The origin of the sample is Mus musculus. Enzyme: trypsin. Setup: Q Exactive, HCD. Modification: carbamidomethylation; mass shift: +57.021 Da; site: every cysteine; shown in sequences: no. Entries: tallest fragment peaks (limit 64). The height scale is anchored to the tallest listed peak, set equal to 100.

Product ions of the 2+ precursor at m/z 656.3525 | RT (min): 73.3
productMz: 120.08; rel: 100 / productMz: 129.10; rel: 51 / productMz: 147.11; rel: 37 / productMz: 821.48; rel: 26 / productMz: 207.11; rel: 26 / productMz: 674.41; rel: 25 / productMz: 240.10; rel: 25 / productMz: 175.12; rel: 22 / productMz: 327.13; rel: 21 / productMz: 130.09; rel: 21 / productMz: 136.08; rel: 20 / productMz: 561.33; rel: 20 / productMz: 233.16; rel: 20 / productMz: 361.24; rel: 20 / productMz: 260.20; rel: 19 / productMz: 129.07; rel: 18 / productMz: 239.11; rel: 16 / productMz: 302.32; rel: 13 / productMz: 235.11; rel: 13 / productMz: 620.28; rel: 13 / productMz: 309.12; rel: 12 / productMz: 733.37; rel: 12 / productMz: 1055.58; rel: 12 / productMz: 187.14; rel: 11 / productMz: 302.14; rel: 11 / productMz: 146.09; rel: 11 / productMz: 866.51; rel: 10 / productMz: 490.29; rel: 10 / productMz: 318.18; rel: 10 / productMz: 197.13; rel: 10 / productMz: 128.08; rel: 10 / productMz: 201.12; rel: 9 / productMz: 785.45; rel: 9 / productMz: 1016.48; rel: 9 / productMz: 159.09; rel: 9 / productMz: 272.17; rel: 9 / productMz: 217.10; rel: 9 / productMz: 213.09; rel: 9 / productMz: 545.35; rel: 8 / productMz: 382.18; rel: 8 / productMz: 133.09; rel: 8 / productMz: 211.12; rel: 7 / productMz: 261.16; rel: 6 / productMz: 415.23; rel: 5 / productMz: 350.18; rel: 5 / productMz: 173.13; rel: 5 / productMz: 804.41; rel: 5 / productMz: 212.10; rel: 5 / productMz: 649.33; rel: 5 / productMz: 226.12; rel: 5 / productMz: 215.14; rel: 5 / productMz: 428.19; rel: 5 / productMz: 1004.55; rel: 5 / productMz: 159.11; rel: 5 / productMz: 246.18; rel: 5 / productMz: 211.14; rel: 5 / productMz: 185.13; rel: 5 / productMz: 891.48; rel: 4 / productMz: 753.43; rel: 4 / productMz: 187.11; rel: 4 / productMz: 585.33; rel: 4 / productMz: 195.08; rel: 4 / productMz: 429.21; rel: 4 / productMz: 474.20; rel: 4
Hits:
  QQSFFLAETLK	high
Mods: none; Theoretical neutral mass: 1310.6871 Da; Explained intensity: 66%; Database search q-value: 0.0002; Observed mass: 1310.690 Da; Order not fixed by the main ion series: S3-F4
Fragment ions:
productMz: 120.08; rel: 100; ann: imm F / productMz: 129.10; rel: 51; ann: y(1)-H2O+ / productMz: 147.11; rel: 37; ann: y(1)+ / productMz: 821.48; rel: 26; ann: y(7)+ / productMz: 207.11; rel: 26; ann: SF-CO internal / productMz: 674.41; rel: 25; ann: y(6)+ / productMz: 240.10; rel: 25; ann: b(2)-NH3+ / productMz: 175.12; rel: 22; ann: none / productMz: 327.13; rel: 21; ann: b(3)-NH3+ / productMz: 130.09; rel: 21; ann: y(1)-NH3+ / productMz: 136.08; rel: 20; ann: none / productMz: 561.33; rel: 20; ann: y(5)+ / productMz: 233.16; rel: 20; ann: FL-CO internal / productMz: 361.24; rel: 20; ann: y(3)+ / productMz: 260.20; rel: 19; ann: y(2)+ / productMz: 129.07; rel: 18; ann: none / productMz: 239.11; rel: 16; ann: b(2)-H2O+ / productMz: 302.32; rel: 13; ann: none / productMz: 235.11; rel: 13; ann: SF internal / productMz: 620.28; rel: 13; ann: b(5)-H2O+ / productMz: 309.12; rel: 12; ann: none / productMz: 733.37; rel: 12; ann: b(6)-H2O+ / productMz: 1055.58; rel: 12; ann: y(9)+ / productMz: 187.14; rel: 11; ann: TL-CO internal / productMz: 302.14; rel: 11; ann: AET internal / productMz: 146.09; rel: 11; ann: none / productMz: 866.51; rel: 10; ann: none / productMz: 490.29; rel: 10; ann: y(4)+ / productMz: 318.18; rel: 10; ann: none / productMz: 197.13; rel: 10; ann: TL-H2O internal / productMz: 128.08; rel: 10; ann: none / productMz: 201.12; rel: 9; ann: none / productMz: 785.45; rel: 9; ann: none / productMz: 1016.48; rel: 9; ann: none / productMz: 159.09; rel: 9; ann: none / productMz: 272.17; rel: 9; ann: none / productMz: 217.10; rel: 9; ann: SF-H2O internal / productMz: 213.09; rel: 9; ann: none / productMz: 545.35; rel: 8; ann: none / productMz: 382.18; rel: 8; ann: SFF internal / productMz: 133.09; rel: 8; ann: none / productMz: 211.12; rel: 7; ann: none / productMz: 261.16; rel: 6; ann: FL internal / productMz: 415.23; rel: 5; ann: none / productMz: 350.18; rel: 5; ann: none / productMz: 173.13; rel: 5; ann: none / productMz: 804.41; rel: 5; ann: b(7)-H2O+ / productMz: 212.10; rel: 5; ann: none / productMz: 649.33; rel: 5; ann: none / productMz: 226.12; rel: 5; ann: none / productMz: 215.14; rel: 5; ann: TL internal / productMz: 428.19; rel: 5; ann: none / productMz: 1004.55; rel: 5; ann: none / productMz: 159.11; rel: 5; ann: none / productMz: 246.18; rel: 5; ann: none / productMz: 211.14; rel: 5; ann: none / productMz: 185.13; rel: 5; ann: LA internal / productMz: 891.48; rel: 4; ann: none / productMz: 753.43; rel: 4; ann: none / productMz: 187.11; rel: 4; ann: none / productMz: 585.33; rel: 4; ann: none / productMz: 195.08; rel: 4; ann: none / productMz: 429.21; rel: 4; ann: none / productMz: 474.20; rel: 4; ann: b(4)-NH3+